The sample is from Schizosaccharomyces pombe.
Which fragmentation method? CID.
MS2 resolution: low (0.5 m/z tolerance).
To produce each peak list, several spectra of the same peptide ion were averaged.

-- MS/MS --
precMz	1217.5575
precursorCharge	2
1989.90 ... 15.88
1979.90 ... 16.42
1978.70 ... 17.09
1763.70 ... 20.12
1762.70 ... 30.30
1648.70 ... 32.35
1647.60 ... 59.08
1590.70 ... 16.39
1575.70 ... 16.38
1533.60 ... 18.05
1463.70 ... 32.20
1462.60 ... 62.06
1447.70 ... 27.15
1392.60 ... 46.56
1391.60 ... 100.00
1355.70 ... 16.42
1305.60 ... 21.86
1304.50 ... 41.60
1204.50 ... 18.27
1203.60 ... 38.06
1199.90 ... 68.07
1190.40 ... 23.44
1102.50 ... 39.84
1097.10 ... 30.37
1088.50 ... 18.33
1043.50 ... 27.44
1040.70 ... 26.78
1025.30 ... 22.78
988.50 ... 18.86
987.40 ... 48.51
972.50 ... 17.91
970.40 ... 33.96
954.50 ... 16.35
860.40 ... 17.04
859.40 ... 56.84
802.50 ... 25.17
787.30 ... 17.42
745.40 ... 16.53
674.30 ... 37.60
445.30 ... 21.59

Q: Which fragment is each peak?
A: y15 at 1391.60; y16 at 1462.60; y19 at 1647.60; y10 at 859.40; y11 at 987.40; y15 isotope at 1392.60; y14 at 1304.50; y12 at 1102.50; y13 at 1203.60; y7 at 674.30; y11-17 at 970.40; y19 isotope at 1648.70; y16 isotope at 1463.70; y24^2+ at 1097.10; y20 at 1762.70; b11 at 1043.50; b15 at 1447.70; y23^2+ at 1040.70; y9 at 802.50; b11-18 at 1025.30; y14 isotope at 1305.60; y4 at 445.30; y20 isotope at 1763.70; y11 isotope at 988.50; y13 isotope at 1204.50; y17 at 1533.60; b10 at 972.50; b7 at 787.30; y22 at 1978.70; y10 isotope at 860.40; y8 at 745.40; y18 at 1590.70; b16 at 1575.70; b10-18 at 954.50; b22 at 1989.90

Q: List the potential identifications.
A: IQITSEDGGAASTTDQGGAGGDQAAR, firm